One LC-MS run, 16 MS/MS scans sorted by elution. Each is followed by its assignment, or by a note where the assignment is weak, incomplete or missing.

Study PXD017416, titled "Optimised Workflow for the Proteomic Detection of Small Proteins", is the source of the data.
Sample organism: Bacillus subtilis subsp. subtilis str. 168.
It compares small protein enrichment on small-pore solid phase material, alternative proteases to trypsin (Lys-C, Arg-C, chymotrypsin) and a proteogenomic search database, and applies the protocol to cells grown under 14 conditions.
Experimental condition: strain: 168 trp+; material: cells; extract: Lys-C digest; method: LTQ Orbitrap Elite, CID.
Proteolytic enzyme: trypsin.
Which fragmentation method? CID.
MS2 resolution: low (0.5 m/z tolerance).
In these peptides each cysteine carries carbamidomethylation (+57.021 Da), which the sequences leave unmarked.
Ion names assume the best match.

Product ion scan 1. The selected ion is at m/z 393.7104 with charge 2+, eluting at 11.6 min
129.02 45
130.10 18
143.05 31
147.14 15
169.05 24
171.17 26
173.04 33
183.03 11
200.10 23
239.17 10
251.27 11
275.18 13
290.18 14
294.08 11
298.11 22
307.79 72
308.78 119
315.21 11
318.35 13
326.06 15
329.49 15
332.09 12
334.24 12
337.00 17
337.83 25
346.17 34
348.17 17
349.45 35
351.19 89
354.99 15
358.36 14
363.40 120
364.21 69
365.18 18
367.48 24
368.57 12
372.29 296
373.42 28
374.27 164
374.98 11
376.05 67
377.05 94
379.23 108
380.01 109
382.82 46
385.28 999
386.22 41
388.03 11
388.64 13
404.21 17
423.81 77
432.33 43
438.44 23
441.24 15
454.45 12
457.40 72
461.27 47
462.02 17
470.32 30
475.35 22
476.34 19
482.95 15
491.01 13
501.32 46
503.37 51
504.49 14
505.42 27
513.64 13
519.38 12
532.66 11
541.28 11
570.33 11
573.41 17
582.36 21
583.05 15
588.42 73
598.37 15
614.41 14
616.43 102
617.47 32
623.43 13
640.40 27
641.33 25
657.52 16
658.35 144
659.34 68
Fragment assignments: none made
What it could be: unidentified

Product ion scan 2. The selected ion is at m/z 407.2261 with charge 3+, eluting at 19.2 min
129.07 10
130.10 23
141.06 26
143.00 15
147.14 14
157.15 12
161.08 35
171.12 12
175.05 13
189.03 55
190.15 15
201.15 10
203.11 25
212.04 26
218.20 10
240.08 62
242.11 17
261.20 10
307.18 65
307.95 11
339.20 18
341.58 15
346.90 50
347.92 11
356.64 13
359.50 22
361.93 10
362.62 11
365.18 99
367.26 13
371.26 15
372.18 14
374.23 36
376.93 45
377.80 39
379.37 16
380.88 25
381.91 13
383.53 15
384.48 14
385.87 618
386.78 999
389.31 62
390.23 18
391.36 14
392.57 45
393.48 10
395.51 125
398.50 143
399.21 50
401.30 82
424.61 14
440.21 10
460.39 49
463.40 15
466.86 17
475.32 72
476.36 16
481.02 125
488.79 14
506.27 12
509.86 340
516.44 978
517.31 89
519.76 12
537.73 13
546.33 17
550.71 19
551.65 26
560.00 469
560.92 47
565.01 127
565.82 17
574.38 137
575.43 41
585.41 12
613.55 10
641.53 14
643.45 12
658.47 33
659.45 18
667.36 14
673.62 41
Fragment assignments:
516.44: y9(2+)
560.00: y10(2+)
481.02: y8(2+) or b9(2+)
401.30: precursor-H2O(3+)
189.03: b2
460.39: y4
374.23: b4
161.08: a2
380.88: b7(2+)
What it could be:
1. TSANERTSLLK - high, 95%
Molecular formula: C50H90N16O19 | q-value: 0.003

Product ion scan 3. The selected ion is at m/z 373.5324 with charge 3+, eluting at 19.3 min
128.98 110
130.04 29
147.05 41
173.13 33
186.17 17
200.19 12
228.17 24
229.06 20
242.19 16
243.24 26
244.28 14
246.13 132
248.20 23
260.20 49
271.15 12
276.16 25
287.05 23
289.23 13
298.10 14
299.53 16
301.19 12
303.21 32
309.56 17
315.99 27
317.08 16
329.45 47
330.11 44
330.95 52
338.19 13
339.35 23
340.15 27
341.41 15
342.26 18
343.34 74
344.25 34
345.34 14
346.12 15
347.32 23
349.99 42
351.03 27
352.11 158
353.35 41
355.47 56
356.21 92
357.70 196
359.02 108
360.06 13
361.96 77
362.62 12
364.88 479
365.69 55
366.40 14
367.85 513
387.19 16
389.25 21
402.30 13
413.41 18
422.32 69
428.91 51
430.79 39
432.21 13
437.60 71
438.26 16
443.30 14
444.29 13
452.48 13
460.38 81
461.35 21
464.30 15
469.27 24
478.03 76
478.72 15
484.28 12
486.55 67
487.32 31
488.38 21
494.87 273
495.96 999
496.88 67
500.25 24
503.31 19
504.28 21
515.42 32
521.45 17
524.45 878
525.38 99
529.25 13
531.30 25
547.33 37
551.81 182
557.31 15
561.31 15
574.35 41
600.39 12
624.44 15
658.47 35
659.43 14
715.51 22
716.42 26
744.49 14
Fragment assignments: none made
What it could be: unknown

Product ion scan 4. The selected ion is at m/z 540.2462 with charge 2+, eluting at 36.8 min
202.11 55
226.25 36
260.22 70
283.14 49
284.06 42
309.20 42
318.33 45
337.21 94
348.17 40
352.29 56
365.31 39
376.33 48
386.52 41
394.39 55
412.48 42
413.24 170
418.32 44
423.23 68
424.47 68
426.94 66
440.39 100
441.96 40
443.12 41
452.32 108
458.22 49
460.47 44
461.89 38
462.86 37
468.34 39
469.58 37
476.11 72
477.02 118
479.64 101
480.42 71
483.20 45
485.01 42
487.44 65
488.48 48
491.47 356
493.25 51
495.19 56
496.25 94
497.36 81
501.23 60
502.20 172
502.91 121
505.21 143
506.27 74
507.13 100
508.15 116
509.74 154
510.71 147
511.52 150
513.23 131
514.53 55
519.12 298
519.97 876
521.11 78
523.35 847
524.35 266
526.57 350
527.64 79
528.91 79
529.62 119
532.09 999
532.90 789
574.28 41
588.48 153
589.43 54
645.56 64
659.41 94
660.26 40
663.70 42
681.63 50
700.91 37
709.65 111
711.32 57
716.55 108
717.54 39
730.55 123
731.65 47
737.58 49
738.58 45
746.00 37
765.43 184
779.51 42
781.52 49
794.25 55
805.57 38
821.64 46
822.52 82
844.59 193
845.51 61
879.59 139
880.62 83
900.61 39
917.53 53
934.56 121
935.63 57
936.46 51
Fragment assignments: none made
What it could be: not identified

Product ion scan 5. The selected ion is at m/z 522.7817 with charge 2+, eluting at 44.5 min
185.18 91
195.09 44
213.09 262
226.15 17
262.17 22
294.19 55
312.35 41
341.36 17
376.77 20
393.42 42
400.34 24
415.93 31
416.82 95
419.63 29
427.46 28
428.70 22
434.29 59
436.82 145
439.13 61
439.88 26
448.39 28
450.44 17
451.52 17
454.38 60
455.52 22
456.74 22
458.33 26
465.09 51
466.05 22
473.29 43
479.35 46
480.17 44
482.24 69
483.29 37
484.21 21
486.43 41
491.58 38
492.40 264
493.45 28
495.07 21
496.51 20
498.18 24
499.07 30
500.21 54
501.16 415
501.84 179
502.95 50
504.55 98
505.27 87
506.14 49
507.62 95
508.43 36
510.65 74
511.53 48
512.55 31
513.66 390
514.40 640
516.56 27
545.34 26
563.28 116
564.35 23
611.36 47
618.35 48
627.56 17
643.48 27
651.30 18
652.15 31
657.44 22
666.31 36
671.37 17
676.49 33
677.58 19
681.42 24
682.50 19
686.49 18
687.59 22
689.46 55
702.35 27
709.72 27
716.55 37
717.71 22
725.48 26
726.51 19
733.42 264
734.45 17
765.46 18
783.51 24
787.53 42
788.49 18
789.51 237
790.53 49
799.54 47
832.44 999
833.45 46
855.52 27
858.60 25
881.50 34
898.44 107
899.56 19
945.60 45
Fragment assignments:
832.44: y8
513.66: precursor-H2O(2+)
733.42: y7
213.09: b2
898.44: b9
416.82: y8(2+)
185.18: a2
294.19: b3-H2O
618.35: y6
799.54: b8
833.45: y8 M+1
195.09: b2-H2O
312.35: b3
899.56: b9 M+1
734.45: y7 M+1
What it could be:
1. VLVDDEGAVK - high, 90%
Molecular formula: C45H77N11O17 | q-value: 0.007

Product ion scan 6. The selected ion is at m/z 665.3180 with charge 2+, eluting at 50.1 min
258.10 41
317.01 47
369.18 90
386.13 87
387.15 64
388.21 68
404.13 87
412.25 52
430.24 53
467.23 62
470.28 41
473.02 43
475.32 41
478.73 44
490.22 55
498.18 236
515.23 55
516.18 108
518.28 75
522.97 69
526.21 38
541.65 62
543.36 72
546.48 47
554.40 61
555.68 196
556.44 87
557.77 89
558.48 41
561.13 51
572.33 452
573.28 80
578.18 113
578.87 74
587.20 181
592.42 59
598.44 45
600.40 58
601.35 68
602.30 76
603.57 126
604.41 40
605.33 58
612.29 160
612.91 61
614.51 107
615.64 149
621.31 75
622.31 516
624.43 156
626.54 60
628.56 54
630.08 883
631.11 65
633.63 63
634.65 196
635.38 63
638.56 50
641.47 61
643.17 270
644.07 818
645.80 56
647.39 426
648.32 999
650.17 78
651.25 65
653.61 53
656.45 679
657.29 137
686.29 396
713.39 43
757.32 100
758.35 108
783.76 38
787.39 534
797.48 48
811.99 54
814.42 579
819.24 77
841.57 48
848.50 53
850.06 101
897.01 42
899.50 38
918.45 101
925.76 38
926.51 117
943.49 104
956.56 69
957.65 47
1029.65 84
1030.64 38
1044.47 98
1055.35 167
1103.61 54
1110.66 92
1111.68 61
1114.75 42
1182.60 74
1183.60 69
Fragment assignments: none made
What it could be: not identified

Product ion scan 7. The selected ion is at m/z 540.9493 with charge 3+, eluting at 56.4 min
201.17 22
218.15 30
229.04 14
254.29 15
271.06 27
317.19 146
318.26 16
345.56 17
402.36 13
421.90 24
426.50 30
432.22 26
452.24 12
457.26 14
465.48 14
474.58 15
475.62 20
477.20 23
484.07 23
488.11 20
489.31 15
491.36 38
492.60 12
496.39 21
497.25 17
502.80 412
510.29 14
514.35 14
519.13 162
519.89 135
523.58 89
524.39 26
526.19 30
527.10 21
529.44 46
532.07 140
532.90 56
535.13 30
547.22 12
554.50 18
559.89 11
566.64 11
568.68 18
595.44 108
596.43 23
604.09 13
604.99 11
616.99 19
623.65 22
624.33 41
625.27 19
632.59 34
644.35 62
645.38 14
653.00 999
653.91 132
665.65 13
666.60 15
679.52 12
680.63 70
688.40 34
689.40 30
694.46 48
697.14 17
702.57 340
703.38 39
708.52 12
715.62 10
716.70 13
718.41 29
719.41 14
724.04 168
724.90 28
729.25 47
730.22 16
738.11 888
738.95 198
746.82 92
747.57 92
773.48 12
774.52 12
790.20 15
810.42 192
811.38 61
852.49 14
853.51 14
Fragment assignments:
653.00: b11(2+)
738.11: b13(2+)
502.80: y13(3+)
702.57: b12(2+)
317.19: y3
595.44: b10(2+)
632.59: y11(2+)
218.15: y2
718.41: b6
432.22: y4
719.41: b6 M+1
What it could be:
1. DLERGFISRDDVAK - very high, 99%
Molecular formula: C69H113N21O24 | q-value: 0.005

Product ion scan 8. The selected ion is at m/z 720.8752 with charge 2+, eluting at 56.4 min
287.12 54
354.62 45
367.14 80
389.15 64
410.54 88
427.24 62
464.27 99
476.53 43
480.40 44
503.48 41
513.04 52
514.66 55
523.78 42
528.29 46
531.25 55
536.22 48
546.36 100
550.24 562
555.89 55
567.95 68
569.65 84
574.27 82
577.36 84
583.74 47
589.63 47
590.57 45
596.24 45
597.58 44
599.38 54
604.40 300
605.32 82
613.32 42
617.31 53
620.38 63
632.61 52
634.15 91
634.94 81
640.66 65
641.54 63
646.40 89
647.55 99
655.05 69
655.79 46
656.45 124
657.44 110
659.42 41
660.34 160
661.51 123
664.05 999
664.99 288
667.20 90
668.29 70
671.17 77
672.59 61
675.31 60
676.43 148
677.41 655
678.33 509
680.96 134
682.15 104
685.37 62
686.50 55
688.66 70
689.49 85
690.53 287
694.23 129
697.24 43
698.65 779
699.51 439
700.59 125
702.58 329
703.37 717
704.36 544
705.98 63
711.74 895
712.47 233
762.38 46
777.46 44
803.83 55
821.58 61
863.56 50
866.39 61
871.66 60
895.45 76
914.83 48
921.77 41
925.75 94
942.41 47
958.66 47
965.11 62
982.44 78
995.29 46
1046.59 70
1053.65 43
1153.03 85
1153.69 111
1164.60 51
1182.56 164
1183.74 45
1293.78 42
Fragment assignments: none made
What it could be: unidentified

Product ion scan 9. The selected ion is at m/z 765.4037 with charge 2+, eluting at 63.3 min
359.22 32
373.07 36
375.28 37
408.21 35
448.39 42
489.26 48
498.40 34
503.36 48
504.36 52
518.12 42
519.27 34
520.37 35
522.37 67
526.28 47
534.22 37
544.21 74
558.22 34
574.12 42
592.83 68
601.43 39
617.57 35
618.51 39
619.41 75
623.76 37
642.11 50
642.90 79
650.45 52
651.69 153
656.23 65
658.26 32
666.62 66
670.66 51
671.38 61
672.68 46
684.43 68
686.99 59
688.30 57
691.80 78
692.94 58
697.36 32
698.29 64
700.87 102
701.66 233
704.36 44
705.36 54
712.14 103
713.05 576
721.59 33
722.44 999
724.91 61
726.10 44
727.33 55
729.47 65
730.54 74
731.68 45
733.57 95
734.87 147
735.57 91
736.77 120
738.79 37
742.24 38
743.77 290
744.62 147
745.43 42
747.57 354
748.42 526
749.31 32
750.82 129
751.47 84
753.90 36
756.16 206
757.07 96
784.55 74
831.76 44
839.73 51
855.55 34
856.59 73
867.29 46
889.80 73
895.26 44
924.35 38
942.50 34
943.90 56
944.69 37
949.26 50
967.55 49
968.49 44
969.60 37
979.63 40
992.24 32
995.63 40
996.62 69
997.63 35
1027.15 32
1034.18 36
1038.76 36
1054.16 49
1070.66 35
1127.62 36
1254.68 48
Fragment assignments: none made
What it could be: no peptide assigned

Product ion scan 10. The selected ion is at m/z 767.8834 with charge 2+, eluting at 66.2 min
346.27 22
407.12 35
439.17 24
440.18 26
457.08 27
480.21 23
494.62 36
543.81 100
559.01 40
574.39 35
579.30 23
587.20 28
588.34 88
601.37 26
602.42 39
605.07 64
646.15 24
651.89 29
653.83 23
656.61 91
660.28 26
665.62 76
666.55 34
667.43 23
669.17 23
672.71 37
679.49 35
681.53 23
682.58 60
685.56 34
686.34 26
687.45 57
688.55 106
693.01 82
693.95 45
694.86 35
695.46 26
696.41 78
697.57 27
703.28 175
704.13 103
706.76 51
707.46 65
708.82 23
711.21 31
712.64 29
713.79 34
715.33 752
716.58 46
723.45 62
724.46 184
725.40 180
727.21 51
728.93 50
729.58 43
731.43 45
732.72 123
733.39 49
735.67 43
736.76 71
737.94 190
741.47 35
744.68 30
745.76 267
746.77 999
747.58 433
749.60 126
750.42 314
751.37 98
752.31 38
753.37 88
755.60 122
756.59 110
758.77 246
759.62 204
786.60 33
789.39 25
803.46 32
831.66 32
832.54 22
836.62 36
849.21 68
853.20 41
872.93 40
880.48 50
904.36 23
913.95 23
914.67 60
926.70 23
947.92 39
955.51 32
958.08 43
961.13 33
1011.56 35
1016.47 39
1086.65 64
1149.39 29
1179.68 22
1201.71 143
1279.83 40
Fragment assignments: none made
What it could be: no peptide assigned

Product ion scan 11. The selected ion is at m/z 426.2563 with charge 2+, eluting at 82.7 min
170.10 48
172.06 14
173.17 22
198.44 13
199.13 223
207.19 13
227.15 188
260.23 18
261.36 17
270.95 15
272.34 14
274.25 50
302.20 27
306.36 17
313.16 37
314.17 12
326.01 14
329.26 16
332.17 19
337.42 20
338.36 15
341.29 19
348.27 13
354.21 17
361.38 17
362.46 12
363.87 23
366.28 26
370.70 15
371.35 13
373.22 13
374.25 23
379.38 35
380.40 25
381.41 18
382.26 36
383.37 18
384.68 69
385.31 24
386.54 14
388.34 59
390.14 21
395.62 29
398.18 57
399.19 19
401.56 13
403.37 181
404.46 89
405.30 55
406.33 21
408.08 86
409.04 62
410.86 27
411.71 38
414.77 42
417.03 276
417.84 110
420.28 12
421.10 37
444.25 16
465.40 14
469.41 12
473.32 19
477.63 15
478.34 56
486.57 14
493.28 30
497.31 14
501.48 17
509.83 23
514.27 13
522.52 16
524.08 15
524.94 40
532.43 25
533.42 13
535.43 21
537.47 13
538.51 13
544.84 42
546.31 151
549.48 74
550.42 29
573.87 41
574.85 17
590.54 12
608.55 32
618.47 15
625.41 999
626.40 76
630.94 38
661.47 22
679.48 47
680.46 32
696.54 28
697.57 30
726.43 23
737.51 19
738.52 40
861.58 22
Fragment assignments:
625.41: y5
417.03: precursor-H2O(2+)
199.13: a2
227.15: b2
626.40: y5 M+1
478.34: y4
738.52: y6
379.38: y3
374.25: b3
What it could be:
1. LLFVTMK - low, 55%

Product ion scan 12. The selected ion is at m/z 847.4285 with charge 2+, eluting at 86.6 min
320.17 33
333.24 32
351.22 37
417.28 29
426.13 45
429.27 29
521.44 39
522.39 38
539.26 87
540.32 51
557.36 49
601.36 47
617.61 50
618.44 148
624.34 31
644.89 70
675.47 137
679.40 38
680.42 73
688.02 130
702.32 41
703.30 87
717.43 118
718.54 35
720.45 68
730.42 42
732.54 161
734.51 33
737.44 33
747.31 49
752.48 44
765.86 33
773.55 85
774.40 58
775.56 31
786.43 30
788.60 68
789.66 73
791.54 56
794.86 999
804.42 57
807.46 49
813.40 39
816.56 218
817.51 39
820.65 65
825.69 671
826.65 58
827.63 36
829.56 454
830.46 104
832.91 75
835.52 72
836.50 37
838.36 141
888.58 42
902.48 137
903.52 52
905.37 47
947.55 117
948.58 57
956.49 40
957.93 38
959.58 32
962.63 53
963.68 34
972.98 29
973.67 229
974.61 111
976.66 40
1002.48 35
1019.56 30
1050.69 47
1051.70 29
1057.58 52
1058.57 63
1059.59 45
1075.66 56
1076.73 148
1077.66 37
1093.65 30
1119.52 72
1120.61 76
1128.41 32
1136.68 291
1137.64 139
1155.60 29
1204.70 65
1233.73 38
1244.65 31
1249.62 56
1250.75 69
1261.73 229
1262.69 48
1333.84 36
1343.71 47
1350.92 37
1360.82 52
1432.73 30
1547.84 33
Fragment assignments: none made
What it could be: no reliable match

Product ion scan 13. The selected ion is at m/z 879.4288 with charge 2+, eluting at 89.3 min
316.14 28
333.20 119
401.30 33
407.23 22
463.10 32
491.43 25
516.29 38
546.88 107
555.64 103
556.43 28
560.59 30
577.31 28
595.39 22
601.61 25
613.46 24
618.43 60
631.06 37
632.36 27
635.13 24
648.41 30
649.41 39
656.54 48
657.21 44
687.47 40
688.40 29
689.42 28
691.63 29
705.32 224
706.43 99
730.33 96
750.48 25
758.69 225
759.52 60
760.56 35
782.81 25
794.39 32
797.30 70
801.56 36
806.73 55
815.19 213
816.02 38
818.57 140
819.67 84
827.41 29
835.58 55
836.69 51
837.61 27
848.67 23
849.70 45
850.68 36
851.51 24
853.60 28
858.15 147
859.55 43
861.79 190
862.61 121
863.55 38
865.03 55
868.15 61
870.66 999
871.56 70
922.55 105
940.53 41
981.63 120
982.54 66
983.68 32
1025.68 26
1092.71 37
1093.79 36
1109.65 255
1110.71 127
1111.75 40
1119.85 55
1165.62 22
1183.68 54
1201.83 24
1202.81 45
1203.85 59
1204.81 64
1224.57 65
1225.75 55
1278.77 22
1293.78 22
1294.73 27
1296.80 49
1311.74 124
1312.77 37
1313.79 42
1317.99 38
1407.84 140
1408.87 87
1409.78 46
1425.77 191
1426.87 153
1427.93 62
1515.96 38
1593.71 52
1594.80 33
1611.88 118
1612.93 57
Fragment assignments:
870.66: precursor-H2O(2+)
1109.65: y8
758.69: y12(2+)
705.32: y5
815.19: y13(2+)
1425.77: b12
1426.87: b12 M+1
818.57: y6
1407.84: b12-H2O
1110.71: y8 M+1
1311.74: y10
981.63: y7
333.20: y2
1611.88: b13
922.55: b8-H2O
555.64: y8(2+)
706.43: y5 M+1
730.33: y11(2+)
1408.87: b12-H2O M+1
819.67: y6 M+1
982.54: y7 M+1
618.43: y4
1612.93: b13 M+1
1296.80: b11
940.53: b8
687.47: y5-H2O
649.41: b6
516.29: b5-H2O
1092.71: y8-NH3
1312.77: y10 M+1
801.56: y6-NH3
1294.73: y10-NH3
1293.78: y10-H2O
1278.77: b11-H2O
What it could be:
1. ELGFSDQYISREWK - very high, 99%
Molecular formula: C80H116N20O25 | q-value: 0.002

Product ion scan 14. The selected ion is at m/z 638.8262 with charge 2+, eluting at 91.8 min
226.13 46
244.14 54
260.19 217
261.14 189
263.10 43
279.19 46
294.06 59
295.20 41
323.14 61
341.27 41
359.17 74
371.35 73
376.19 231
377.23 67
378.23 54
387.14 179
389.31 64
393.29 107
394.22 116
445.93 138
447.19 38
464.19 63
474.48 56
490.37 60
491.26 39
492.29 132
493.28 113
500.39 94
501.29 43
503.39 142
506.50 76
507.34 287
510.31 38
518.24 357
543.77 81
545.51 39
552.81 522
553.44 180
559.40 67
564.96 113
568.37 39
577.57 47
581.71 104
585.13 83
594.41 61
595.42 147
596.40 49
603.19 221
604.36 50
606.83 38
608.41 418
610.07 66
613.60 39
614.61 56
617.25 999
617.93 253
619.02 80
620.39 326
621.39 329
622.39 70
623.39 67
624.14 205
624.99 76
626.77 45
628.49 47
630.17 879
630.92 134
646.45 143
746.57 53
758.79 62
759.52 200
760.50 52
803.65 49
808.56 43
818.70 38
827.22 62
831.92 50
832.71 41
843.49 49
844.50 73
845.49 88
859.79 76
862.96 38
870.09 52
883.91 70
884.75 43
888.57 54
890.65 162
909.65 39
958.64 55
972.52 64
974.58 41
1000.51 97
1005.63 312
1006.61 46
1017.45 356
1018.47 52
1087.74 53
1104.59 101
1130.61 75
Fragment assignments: none made
What it could be: unknown

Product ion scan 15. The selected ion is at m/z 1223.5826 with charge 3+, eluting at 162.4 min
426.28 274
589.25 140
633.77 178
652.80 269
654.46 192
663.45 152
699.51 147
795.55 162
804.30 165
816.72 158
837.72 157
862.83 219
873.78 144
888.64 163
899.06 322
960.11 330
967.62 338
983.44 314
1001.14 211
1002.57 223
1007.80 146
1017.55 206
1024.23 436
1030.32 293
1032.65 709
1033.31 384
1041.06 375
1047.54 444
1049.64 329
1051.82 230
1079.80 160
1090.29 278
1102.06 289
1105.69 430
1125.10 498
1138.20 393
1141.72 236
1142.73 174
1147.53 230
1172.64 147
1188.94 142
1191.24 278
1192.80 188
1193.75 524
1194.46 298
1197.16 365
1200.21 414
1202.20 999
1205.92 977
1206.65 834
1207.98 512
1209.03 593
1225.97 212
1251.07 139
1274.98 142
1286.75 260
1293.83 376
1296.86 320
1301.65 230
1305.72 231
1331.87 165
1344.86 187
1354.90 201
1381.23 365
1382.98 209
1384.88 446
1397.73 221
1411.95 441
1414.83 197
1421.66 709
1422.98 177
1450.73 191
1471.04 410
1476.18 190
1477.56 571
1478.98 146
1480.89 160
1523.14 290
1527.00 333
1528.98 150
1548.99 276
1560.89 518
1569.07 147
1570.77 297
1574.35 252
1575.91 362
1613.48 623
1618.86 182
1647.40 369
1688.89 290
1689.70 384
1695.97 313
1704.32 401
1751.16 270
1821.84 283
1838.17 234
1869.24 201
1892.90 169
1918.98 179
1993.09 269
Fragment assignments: none made
What it could be: no confident match

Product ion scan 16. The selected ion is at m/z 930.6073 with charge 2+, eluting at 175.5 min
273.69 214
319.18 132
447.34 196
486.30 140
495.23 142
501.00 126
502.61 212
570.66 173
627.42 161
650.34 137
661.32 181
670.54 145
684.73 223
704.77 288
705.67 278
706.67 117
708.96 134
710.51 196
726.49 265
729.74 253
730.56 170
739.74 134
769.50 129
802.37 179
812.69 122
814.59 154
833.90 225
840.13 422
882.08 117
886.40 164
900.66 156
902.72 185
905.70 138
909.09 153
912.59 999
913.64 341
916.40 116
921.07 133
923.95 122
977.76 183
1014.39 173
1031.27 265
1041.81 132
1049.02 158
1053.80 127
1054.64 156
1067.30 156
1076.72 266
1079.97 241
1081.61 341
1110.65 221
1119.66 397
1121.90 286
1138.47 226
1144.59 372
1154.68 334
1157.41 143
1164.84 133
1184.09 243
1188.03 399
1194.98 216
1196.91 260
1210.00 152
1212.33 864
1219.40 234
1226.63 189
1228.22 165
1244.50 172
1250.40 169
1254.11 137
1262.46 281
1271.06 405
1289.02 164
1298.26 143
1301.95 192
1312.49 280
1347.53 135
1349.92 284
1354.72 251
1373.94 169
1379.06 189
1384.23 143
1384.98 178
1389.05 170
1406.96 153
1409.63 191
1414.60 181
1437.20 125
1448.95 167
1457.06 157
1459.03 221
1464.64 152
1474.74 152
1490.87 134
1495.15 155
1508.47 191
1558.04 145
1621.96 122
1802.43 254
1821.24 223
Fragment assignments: none made
What it could be: none found